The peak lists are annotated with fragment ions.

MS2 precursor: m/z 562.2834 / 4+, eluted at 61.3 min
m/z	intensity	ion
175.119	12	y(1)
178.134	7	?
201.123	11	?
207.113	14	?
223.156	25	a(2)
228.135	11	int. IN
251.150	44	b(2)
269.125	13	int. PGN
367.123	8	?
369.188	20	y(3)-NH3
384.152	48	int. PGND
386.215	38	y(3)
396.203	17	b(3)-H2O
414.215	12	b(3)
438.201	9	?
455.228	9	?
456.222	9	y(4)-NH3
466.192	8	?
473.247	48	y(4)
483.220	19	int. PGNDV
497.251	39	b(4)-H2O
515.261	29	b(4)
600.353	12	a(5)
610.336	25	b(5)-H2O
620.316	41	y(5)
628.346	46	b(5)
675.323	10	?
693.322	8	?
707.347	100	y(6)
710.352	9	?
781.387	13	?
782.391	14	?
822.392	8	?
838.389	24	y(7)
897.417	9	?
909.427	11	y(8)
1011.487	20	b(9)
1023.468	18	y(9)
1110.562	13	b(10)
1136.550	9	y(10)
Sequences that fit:
1) HLYTLPGNDVINAMSFSPNR 0.99
Mods: none | Molecular formula: C99H152N28O30S | Monoisotopic mass: 2245.0950 Da | Matched intensity: 84% | Backbone bonds with an ion: 14 of 19 | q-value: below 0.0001 | Neutral mass: 2245.104 Da | Residues whose order the peaks leave open: H1-L2, P6-D9, P18-N19

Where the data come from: The peptides result from digestion with trypsin. The fragments were produced by HCD.